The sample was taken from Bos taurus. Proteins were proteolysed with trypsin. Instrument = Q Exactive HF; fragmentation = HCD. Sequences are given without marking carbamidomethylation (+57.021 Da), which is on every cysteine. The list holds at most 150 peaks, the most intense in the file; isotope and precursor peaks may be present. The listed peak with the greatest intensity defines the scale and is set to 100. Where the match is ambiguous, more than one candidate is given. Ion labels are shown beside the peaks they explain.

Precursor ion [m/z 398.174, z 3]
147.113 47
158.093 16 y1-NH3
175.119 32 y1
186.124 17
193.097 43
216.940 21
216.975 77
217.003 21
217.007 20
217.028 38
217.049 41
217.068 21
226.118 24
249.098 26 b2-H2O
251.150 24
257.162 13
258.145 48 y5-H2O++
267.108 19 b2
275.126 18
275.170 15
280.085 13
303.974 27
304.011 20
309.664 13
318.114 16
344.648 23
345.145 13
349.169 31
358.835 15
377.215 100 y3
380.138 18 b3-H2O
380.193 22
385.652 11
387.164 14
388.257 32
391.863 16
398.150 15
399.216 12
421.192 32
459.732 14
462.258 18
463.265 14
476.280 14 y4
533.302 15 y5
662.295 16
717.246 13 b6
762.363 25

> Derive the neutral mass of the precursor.
1191.500 Da. Working: subtract the proton mass 1.00728 from the m/z, then multiply by 3.

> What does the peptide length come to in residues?
10 residues long.

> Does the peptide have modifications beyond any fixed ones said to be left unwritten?
Affirmative: oxidation on M4.

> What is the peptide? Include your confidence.
EHMM[Oxidation]DGVTTR
Match confidence: 90%
Alternative assignments: EHM[Oxidation]MDGVTTR (5%)
Too few site-determining ions to place the modification firmly.